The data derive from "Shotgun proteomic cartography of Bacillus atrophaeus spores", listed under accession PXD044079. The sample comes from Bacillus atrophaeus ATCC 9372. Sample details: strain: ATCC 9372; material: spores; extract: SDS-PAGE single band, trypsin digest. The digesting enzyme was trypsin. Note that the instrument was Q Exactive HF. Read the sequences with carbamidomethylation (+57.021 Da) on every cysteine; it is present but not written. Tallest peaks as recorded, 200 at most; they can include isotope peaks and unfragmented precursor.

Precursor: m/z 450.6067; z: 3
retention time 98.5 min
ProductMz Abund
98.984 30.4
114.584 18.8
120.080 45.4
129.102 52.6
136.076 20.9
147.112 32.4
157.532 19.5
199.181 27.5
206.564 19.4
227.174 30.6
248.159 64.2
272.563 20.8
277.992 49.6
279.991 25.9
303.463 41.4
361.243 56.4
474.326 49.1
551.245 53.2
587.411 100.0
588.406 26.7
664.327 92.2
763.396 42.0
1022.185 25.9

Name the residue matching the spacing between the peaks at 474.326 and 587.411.
The gap amounts to 113.085; the matching residue is leucine or isoleucine (L/I) at residue mass 113.084.

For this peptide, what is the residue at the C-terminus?
Lysine [K].

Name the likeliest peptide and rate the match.
SGKYDLVLLLTK, 99%

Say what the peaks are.
129.102 = y1-H2O, 136.076 = imm Y, 147.112 = y1, 199.181 = internal LL-CO, 227.174 = internal LL, 248.159 = y2, 361.243 = y3, 474.326 = y4, 551.245 = b5, 587.411 = y5, 664.327 = b6, 763.396 = b7

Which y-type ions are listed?
y1, y2, y3, y4 and y5.